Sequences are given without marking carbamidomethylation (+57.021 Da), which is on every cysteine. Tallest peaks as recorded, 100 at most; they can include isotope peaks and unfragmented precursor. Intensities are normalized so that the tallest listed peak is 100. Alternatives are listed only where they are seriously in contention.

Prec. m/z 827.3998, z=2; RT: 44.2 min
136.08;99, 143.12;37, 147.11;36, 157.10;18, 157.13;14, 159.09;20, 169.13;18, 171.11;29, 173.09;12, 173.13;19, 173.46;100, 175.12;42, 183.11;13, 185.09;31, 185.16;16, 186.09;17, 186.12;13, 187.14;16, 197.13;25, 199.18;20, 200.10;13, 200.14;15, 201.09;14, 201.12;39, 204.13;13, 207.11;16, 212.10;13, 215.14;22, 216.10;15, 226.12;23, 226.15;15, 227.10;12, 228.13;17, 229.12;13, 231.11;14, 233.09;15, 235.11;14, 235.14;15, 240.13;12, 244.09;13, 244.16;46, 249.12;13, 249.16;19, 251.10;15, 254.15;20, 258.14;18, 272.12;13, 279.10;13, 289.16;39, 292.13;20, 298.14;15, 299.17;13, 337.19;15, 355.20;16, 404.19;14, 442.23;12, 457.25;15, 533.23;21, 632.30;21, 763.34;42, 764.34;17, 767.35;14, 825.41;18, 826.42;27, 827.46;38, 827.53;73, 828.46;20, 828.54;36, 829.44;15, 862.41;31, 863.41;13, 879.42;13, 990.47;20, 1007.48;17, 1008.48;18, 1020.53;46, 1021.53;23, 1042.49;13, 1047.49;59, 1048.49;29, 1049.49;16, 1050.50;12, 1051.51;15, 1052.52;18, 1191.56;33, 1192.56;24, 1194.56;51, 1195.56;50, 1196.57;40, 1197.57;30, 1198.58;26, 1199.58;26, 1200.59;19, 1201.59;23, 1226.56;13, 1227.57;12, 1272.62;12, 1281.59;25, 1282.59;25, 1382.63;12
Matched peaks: 175.12 y1, 289.16 y3, 404.19 y4, 533.23 y5, 632.30 y6, 763.34 y7, 862.41 y8, 990.47 y9, 1047.49 y10, 1194.56 y11, 1281.59 y12, 1382.63 y13, 171.11 b2, 254.15 b3-H2O, 355.20 b4-H2O, 442.23 b5-H2O, 143.12 a2, 244.16 a3, 292.13 SFG internal, 764.34 y7 iso1, 863.41 y8 iso1, 1048.49 y10 iso1, 1049.49 y10 iso2, 1050.50 y10 iso3, 1195.56 y11 iso1, 1196.57 y11 iso2, 1197.57 y11 iso3, 1282.59 y12 iso1
Peptide: AVTTSFGQVMVEDGGR 99%
Molecular formula: C69H112N20O25S; Theoretical neutral mass: 1652.7828 Da; Precursor error: +1.3 ppm; Intensity explained: 34%

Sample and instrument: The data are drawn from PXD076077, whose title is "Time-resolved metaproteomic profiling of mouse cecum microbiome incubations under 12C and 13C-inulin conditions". The proteins underwent trypsin digestion. MS2 spectra: HCD, acquired on Orbitrap Fusion.